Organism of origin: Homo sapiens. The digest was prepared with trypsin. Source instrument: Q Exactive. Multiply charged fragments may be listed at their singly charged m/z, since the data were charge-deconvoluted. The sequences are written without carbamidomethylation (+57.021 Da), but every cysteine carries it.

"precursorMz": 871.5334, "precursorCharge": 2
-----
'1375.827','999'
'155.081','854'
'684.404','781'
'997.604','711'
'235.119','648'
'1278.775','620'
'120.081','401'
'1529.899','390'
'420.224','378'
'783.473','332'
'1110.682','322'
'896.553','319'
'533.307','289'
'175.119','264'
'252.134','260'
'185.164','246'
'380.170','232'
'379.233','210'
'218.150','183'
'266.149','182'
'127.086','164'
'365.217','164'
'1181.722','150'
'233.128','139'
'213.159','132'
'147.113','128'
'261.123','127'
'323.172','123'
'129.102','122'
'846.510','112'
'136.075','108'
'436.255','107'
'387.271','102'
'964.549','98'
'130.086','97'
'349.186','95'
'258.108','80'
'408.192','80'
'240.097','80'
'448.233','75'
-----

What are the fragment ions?
1375.827,y13
155.081,int. PG
684.404,y6
997.604,y9
1278.775,y12
1529.899,y15
420.224,int. PGPPA
783.473,y7
1110.682,y10
896.553,y8
533.307,int. PGPPAL
175.119,y1
252.134,int. PGP
185.164,a2
379.233,int. PPAL
266.149,int. PPA
127.086,int. PG-CO
365.217,int. IPGP
1181.722,y11
213.159,b2
323.172,int. GPPA
846.510,b9
387.271,y3
349.186,int. PGPP

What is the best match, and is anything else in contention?
  VIPGPPALTLVPAELVR - 0.99

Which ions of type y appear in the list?
y1, y3, y6, y7, y8, y9, y10, y11, y12, y13 and y15.

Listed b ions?
b2 and b9.

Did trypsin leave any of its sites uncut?
None present.